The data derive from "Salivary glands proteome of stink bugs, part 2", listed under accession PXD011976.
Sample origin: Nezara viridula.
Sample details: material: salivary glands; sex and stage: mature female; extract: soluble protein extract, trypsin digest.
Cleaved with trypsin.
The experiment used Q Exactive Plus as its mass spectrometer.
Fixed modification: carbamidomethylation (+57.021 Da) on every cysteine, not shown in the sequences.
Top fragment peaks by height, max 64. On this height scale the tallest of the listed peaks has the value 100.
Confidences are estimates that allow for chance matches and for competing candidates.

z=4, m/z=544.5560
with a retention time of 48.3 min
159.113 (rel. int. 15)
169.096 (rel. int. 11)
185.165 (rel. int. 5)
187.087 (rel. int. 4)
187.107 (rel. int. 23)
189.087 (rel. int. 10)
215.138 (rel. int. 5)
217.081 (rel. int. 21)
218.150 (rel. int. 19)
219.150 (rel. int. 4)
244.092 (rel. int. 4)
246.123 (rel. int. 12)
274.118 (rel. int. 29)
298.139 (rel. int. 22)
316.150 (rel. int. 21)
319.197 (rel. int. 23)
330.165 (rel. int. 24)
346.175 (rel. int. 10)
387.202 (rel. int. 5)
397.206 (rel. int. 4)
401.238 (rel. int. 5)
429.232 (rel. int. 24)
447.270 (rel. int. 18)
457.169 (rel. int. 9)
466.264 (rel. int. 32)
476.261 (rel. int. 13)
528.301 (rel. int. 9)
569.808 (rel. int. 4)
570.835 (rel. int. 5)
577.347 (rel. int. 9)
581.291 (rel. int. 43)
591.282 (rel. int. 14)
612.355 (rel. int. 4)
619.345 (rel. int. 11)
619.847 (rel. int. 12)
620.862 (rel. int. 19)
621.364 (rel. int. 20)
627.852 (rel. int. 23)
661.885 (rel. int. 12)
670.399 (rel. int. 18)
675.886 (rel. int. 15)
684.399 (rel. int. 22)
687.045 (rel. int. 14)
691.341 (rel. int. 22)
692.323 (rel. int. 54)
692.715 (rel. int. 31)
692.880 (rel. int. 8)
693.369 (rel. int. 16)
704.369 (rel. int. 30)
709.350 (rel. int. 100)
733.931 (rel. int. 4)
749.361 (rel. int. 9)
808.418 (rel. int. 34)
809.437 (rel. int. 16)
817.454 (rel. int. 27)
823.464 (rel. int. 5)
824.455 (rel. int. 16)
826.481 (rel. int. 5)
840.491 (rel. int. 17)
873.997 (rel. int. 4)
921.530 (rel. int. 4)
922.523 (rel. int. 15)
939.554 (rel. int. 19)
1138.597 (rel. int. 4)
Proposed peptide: VSELVKDKIQNLVQDFTAK (0.99)
Molecular formula: C97H163N25O31; Precursor mass error: +0.1 ppm; Bond coverage: 13 of 18; Observed mass: 2174.195 Da; Order taken from the database: K6-Q10, A18-K19
What each peak is:
218.15: y2
319.20: y3
466.26: y4
581.29: y5
709.35: y6
808.42: y7
824.46: y14++
874.00: y15++
692.72: y18+++
187.11: b2
316.15: b3
429.23: b4
528.30: b5
570.84: b10++
627.85: b11++
684.40: b12++
733.93: b13++
691.34: y6-H2O
692.32: y6-NH3
346.18: y6-H2O++
921.53: y16-H2O++
169.10: b2-H2O
298.14: b3-H2O
619.35: b11-NH3++
675.89: b12-NH3++
159.11: a2
401.24: a4
189.09: internal SE-CO
217.08: internal SE
244.09: internal QD
330.17: internal SEL
619.85: b11-NH3++ isotope